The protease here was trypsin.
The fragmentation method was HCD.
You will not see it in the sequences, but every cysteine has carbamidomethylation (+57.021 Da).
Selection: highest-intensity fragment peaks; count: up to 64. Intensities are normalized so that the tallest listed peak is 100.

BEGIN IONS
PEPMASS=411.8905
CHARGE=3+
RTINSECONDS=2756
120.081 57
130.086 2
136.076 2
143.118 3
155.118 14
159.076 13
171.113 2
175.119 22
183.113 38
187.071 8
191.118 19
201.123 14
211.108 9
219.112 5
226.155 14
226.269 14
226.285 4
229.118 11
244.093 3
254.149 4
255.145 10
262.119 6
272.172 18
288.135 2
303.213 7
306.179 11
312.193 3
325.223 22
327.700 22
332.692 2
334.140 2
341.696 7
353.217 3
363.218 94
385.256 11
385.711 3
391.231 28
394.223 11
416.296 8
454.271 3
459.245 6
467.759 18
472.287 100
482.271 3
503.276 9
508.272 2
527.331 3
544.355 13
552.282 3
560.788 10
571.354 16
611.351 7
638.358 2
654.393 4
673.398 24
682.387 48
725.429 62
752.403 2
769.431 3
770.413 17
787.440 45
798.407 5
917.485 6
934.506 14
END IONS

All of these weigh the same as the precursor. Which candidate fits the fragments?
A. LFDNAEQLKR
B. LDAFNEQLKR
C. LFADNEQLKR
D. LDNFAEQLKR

Which one? B, LDAFNEQLKR. Matched b and y ions stand at 6 for A, 12 for B, 8 for C and 8 for D.

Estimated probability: 0.99
Interpreted peaks: 120.081 is immonium F, 175.119 is y1, 201.123 is a2, 211.108 is b2-H2O, 229.118 is b2, 303.213 is y2, 334.140 is int DAF, 385.711 is y6-NH3++, 394.223 is y6++, 416.296 is y3, 459.245 is y7-NH3++, 467.759 is y7++, 503.276 is y8++, 527.331 is y4-NH3, 544.355 is y4, 560.788 is y9++, 673.398 is y5, 769.431 is y6-H2O, 770.413 is y6-NH3, 787.440 is y6, 917.485 is y7-NH3, 934.506 is y7